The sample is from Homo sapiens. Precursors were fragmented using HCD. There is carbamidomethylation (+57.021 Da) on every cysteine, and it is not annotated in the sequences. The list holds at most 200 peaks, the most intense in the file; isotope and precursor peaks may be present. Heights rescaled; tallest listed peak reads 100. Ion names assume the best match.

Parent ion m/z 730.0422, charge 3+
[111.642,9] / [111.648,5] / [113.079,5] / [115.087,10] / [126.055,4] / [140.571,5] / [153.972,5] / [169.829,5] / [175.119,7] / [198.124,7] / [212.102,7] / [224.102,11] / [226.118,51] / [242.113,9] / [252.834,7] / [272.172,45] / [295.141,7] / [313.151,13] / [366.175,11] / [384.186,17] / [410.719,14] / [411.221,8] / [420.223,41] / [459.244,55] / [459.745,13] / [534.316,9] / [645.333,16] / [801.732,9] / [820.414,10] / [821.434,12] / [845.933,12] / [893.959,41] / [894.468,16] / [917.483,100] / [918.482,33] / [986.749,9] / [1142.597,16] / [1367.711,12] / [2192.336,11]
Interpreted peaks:
y1 +R 175.119
y2 +P 272.172
y7^2 410.719
y8 +P 917.483
y8^2 459.244
y10 +PQ 1142.597
y12 +PQ 1367.711
y16^2 893.959
b3-H2O 242.113
b4-H2O 313.151
b5-H2O 384.186
int PQ-CO 198.124
int PQ 226.118
int PPPQ 420.223
int PPPQPQ 645.333
y7^2 13C 411.221
y8^2 13C 459.745
y16^2 13C 894.468
y8 13C 918.482
Best match: ATSAAPPPQPQPQPPPQPEPR
Confidence: fairly confident, 90%
Mass error: -1.1 ppm | Explained intensity: 76% | Bond coverage: 7 of 20 | From protein: Zinc finger protein 219 (ZNF219, Q9P2Y4) | Protein positions: 221-241 | Species: Homo sapiens | Residues whose order the peaks leave open: A1-A5, P6-Q9, P10-Q11, P12-Q13, P15-E19